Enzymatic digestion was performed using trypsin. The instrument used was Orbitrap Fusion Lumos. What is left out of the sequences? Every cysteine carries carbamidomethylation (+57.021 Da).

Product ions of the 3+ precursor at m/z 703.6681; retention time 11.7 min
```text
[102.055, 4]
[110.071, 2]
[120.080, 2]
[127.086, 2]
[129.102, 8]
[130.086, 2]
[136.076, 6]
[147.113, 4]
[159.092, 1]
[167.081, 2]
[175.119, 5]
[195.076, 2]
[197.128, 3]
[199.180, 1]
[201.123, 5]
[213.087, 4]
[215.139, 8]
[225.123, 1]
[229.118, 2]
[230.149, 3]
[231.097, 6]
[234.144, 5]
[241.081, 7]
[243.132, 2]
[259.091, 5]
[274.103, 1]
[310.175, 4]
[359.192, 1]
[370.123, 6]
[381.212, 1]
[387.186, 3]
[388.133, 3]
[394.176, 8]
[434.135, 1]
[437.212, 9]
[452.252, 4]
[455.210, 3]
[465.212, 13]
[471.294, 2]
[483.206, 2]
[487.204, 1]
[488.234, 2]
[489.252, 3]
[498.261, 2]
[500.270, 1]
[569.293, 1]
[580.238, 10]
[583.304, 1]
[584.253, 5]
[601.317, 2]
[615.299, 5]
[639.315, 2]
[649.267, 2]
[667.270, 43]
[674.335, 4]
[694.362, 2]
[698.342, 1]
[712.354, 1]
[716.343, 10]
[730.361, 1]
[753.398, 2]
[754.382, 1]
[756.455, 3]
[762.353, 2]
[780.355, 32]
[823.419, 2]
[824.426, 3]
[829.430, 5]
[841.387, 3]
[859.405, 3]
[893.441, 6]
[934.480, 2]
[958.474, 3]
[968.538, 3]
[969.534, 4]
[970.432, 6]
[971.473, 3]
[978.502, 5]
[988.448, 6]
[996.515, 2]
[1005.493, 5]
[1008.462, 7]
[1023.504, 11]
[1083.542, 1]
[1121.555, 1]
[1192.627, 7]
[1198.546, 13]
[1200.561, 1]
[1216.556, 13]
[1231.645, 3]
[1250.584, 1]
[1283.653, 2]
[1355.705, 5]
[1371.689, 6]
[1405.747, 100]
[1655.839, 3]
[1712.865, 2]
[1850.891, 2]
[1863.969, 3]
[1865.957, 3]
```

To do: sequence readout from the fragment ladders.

The precursor sits at m/z 703.6681 with charge 3+, so the neutral mass is 2107.982 Da.

y ladder as read from the C-terminus, with water plus a proton (19.018) as the base:
y1 147.113: +128.095 = K
y2 234.144: +87.031 = S
y3 394.176: +160.032 = C(+57.02)
y4 465.212: +71.036 = A
y5 580.238: +115.026 = D
y6 667.270: +87.032 = S
y7 780.355: +113.085 = L/I
y8 893.441: +113.086 = L/I
y9 1008.462: +115.021 = D
y10 1121.555: +113.093 = L/I
y11 1250.584: +129.029 = E
y(n) 1850.891: +600.307 = a gap (residues unknown)
Between the last y ion and the whole peptide (MH+): 258.10 = tentatively E + E

Series: b; read from: N-terminus; start: a proton (1.007):
b2 259.091: +258.084 = tentatively E + E
b3 388.133: +129.042 = E
b(n) 730.361: +342.228 = a gap (residues unknown)
b(n) 859.405: +129.044 = E
b(n) 988.448: +129.043 = E
b(n) 1216.556: +228.108 = possibly D + L/I, or E + V, or M + P (order not shown)

Sequence with mass gaps: <gap 258.084>E<gap 342.228>EELDLLSDACSK. Read L as L or I.

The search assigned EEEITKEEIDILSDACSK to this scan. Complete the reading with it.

The gap of 258.084 is EE, calculated 258.085.
The gap of 342.228 is ITK, calculated 342.227.
Total: 2107.983 Da calculated, 2107.982 Da from the precursor.

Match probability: 99%
Marked peaks:
  102.055 a1
  129.102 y1-H2O
  130.086 y1-NH3
  147.113 y1
  197.128 internal-IT-H2O
  201.123 internal-LS
  215.139 internal-IT
  225.123 internal-EI-H2O
  229.118 internal-ID
  230.149 internal-TK
  231.097 a2
  234.144 y2
  241.081 b2-H2O
  243.132 internal-EI
  259.091 b2
  274.103 internal-SDA
  359.192 internal-TKE
  370.123 b3-H2O
  387.186 internal-KEE
  388.133 b3
  394.176 y3
  434.135 internal-SDAC
  465.212 y4
  483.206 b4-H2O
  487.204 internal-EEID
  488.234 internal-TKEE
  500.270 internal-KEEI
  580.238 y5
  584.253 b5-H2O
  649.267 y6-H2O
  667.270 y6
  712.354 b6-H2O
  730.361 b6
  762.353 y7-H2O
  780.355 y7
  841.387 b7-H2O
  859.405 b7
  893.441 y8
  970.432 b8-H2O
  988.448 b8
  1008.462 y9
  1121.555 y10
  1198.546 b10-H2O
  1216.556 b10
  1250.584 y11
  1850.891 y16